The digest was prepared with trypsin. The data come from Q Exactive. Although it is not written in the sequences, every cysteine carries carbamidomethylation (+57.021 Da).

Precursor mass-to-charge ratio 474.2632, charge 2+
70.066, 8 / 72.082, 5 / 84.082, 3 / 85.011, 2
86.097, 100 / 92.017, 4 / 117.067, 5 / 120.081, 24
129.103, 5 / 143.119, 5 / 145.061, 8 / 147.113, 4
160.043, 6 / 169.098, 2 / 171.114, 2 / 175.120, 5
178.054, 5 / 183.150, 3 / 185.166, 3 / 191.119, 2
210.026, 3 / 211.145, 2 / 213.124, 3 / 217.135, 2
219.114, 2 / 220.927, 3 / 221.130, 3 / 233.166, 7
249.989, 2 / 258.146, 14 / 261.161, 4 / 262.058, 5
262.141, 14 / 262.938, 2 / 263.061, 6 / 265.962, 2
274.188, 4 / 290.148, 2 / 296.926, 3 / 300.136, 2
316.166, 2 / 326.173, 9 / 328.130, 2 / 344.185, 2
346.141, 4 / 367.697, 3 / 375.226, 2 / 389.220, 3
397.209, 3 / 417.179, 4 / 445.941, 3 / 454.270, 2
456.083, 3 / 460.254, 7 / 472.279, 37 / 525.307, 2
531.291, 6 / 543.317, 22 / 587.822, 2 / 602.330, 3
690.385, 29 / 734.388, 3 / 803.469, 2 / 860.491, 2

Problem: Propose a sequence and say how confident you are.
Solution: SGLFAPIDK
Conf.: almost certain, 99%

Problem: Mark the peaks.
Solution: {"70.066": "imm P", "84.082": "imm K-NH3", "86.097": "imm L/I", "117.067": "a2", "120.081": "imm F", "129.103": "y1-H2O", "143.119": "internal GL-CO", "145.061": "b2", "147.113": "y1", "169.098": "internal AP", "171.114": "internal GL", "183.150": "internal PI-CO", "191.119": "internal FA-CO", "211.145": "internal PI", "219.114": "internal FA", "233.166": "internal LF-CO", "258.146": "b3", "261.161": "internal LF", "262.141": "y2", "316.166": "internal FAP", "326.173": "internal PID", "375.226": "y3", "389.220": "internal GLFA", "397.209": "internal APID", "454.270": "y4-H2O", "472.279": "y4", "525.307": "y5-H2O", "543.317": "y5", "690.385": "y6", "803.469": "y7", "860.491": "y8"}